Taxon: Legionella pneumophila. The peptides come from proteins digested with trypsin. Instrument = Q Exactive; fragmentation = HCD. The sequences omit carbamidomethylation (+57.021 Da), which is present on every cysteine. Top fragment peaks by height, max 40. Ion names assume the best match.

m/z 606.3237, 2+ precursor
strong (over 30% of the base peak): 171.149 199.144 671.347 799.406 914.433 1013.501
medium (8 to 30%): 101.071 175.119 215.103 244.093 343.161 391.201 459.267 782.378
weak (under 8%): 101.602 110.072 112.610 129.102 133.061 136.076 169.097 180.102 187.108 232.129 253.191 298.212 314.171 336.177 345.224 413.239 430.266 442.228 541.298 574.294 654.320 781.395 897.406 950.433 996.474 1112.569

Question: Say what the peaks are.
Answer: 175.119 = y1 +R, 345.224 = y3 +GL, 459.267 = y4 +N, 574.294 = y5 +D, 671.347 = y6 +P, 336.177 = y6 2+, 799.406 = y7 +Q, 914.433 = y8 +D, 1013.501 = y9 +V, 1112.569 = y10 +V, 199.144 = b2 +VV, 298.212 = b3 +V, 413.239 = b4 +D, 541.298 = b5 +Q, 654.320 = y6-NH3, 781.395 = y7-H2O, 782.378 = y7-NH3, 391.201 = y7-H2O 2+, 897.406 = y8-NH3, 996.474 = y9-NH3, 171.149 = a2, 187.108 = VD-CO internal, 215.103 = VD internal, 244.093 = DQ internal, 314.171 = VVD internal, 343.161 = VDQ internal, 442.228 = VVDQ internal, 101.071 = immonium Q

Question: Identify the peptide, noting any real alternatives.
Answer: {"VVVDQPDNGLR": "99%"}